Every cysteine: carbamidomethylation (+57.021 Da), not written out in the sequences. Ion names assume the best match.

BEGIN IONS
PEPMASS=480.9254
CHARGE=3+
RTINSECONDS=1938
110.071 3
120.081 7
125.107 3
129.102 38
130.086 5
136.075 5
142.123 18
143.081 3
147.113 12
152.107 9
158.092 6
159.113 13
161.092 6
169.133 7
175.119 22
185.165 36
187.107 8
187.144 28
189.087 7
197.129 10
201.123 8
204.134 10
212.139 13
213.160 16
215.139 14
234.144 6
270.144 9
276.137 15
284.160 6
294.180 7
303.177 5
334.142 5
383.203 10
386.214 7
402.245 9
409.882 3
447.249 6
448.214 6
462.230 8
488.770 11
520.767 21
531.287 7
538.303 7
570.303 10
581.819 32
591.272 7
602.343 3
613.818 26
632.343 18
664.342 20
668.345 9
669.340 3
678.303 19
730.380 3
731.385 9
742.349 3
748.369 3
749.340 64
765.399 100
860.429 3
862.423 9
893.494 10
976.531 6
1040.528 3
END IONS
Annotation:
y1 +R	175.119
y2 +Q	303.177
y3 +V	402.245
y4 +E	531.287
y5 +H	668.345
y6 +P	765.399
y6++	383.203
y7 +K	893.494
y7++	447.249
y8 +M(ox)	1040.528
y8++	520.767
y9++ +V	570.303
y10++ +S	613.818
y11++ +T	664.342
b2 +LT	215.139
y1-NH3	158.092
y6-NH3	748.369
y8-CH4SO	976.531
y8-CH4SO++	488.770
y9-CH4SO++	538.303
y10-CH4SO++	581.819
y11-CH4SO++	632.343
b2-H2O	197.129
b3-H2O	284.160
a2	187.144
int(SV-CO)	159.113
int(TS-CO)	161.092
int(SV)	187.107
int(TS)	189.087
int(M(ox)K)	276.137
int(SVM(ox))	334.142
H immonium	110.071
Best candidate: LTSVM(ox)KPHEVQR (firm)
Modifications: oxidation on M5 | Matched intensity: 56% | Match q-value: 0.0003

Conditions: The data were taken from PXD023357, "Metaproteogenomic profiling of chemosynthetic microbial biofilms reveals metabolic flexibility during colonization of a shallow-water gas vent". Sample details: organism: microbial mat metagenome (Epsilon- and Gammaproteobacteria); material: filamentous microbial biofilm; setting: shallow-water marine gas vent, about 3 m depth; extract: total protein, Laemmli buffer and urea, in-gel trypsin digest; method: label-free nanoLC-MS/MS, C18, Q Exactive HF, data-dependent acquisition. Protein digestion was performed with trypsin.